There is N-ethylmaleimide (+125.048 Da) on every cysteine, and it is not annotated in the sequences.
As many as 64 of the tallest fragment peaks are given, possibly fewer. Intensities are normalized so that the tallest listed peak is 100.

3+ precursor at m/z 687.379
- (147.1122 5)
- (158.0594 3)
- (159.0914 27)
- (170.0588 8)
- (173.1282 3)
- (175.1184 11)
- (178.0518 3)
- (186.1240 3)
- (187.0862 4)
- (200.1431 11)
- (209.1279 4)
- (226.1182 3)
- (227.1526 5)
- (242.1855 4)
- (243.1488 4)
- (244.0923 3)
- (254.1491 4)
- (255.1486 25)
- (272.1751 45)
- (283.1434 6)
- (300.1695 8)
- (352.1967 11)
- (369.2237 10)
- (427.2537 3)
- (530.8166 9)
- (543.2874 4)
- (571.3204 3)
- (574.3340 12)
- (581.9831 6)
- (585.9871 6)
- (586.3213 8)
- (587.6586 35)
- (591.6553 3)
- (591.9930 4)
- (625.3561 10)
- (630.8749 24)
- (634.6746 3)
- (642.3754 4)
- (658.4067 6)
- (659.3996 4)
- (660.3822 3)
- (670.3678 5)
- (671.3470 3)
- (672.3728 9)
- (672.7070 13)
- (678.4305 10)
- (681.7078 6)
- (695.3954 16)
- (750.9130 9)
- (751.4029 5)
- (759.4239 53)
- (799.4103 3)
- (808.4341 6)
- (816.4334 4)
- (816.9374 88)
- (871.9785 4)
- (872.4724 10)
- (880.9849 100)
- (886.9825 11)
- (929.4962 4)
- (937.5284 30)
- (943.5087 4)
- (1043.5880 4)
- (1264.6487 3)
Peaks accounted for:
175.1184 → y1 +R
272.1751 → y2 +P
369.2237 → y3 +P
678.4305 → y6 +PVL
530.8166 → y9^2 +PRE
574.3340 → y10^2 +S
630.8749 → y11^2 +L
695.3954 → y12^2 +E
759.4239 → y13^2 +Q
816.9374 → y14^2 +D
880.9849 → y15^2 +K
587.6586 → y15^3
937.5284 → y16^2 +L
625.3561 → y16^3
300.1695 → b2 +WL
543.2874 → b4 +KD
671.3470 → b5 +Q
943.5087 → b16^2
255.1486 → y2-17
352.1967 → y3-17
1043.5880 → y9-17
750.9130 → y13-17^2
808.4341 → y14-17^2
871.9785 → y15-18^2
872.4724 → y15-17^2
681.7078 → parent-17^3
242.1855 → internal-LK
244.0923 → internal-DQ
159.0914 → W immonium
What it could be: {"WLKDQELSPREPVLPPR": "confident"}
Monoisotopic mass: 2059.1215 Da; Protein: NADH dehydrogenase [ubiquinone] 1 beta subcomplex subunit 6 (Ndufb6, A6IIR1); Order not fixed by the main ion series: P9-E11, P12-L14

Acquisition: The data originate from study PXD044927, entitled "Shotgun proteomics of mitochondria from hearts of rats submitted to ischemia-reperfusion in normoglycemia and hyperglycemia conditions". Sample species: Rattus norvegicus. Study of how hyperglycemia affects heart sensitivity to ischemia-reperfusion. Isolated rat hearts were perfused ex vivo with normoglycemic or hyperglycemic Krebs-Henseleit buffer and submitted to ischemia-reperfusion, and cardiac mitochondria were analysed by label-free shotgun proteomics. Sample details: material: cardiac mitochondria; treatment: ex vivo ischemia-reperfusion; medium: hyperglycemic Krebs-Henseleit buffer. Digestion: trypsin. Data were collected on Q Exactive HF.